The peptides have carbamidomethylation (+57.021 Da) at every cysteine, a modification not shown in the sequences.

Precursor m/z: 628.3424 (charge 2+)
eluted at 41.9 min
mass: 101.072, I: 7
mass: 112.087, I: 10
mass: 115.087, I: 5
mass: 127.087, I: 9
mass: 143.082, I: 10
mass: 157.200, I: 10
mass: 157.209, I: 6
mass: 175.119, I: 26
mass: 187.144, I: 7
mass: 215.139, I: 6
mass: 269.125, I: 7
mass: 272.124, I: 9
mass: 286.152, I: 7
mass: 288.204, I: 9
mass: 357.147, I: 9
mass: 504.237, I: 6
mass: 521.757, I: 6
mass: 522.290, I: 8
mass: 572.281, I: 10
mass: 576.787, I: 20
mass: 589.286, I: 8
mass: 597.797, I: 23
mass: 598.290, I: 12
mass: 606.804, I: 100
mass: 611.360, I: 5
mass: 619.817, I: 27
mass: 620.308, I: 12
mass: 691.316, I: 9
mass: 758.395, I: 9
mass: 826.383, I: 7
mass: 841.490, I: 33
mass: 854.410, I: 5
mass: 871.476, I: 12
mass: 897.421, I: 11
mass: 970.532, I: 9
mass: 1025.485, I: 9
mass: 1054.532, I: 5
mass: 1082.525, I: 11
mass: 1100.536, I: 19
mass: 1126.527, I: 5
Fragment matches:
mz,ion
101.072,Imm-Q
112.087,Imm-R-NH3
115.087,a2
143.082,b2
175.119,y1
272.124,b3
758.395,y6
871.476,y7
Interpretation: AAEIIQNNLNR (prob. 99%)
PTMs: none | Theoretical neutral mass: 1254.6680 Da | Mass error: +1.7 ppm | Explained intensity: 17% | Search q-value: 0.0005 | Organism: Methanococcus maripaludis | Precursor neutral mass: 1254.670 Da | Order not shown by the fragments: Q6-N10

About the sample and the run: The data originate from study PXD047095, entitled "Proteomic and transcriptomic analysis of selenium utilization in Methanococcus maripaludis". The sample was prepared from Methanococcus maripaludis. Digestion of the proteins employed trypsin. Instrument: Q Exactive; fragmentation: HCD.